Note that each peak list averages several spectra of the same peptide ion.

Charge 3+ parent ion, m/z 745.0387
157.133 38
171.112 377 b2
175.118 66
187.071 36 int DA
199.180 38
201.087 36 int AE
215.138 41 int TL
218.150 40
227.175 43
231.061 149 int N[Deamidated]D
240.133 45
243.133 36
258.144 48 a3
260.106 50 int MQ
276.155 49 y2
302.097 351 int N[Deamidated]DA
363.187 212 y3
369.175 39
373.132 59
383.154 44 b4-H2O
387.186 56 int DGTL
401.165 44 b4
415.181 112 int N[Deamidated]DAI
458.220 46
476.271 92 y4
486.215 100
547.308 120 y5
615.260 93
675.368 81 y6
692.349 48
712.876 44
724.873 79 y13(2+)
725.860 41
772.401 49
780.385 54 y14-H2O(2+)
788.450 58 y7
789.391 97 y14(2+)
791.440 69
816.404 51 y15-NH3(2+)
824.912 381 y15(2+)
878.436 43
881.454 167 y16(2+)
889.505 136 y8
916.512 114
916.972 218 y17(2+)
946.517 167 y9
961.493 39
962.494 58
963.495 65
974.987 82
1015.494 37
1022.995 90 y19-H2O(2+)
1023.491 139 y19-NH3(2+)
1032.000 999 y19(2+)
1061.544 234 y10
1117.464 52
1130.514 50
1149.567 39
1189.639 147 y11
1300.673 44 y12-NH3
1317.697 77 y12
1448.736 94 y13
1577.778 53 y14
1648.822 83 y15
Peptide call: AVN[Deamidated]DAIAEMQKDGTLQALSEK, high
PTMs: deamidation on N3 | Theoretical neutral mass: 2232.0944 Da | Intensity explained: 78% | Bonds covered: 17 of 20 | Species: Escherichia coli

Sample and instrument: Sample organism: Escherichia coli. Spectra were acquired by HCD fragmentation.